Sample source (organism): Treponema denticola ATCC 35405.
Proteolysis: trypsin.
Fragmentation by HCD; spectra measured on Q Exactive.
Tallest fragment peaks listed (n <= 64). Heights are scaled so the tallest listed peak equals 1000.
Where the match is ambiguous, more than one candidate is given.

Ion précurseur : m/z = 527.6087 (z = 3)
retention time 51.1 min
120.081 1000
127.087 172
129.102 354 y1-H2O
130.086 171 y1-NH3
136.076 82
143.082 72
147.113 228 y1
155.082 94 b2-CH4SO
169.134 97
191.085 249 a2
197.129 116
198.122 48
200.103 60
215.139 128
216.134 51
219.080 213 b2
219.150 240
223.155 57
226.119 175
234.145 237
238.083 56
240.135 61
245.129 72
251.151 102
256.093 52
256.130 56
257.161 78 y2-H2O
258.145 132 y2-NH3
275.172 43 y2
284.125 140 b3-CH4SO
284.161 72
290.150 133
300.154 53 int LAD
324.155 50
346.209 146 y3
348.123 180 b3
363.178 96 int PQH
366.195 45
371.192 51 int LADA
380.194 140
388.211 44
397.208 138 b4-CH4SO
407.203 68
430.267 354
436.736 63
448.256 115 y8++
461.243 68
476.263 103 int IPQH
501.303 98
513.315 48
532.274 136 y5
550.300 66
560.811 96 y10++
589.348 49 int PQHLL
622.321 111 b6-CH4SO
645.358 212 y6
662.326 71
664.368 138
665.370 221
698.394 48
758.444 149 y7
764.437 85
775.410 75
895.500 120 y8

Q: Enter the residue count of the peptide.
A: It has 14 residues.

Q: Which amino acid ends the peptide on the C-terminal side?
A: Lysine [K].

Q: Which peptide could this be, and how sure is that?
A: M[+15.9949]AEIPQHLLADAQK (almost certain, 99%)
Further peaks fit a co-eluting peptide: AAFVYAPVSK [z=2] - b2 at 143.082; y2 at 234.145; b3 at 290.150; y4 at 430.267; y5 at 501.303; y6 at 664.368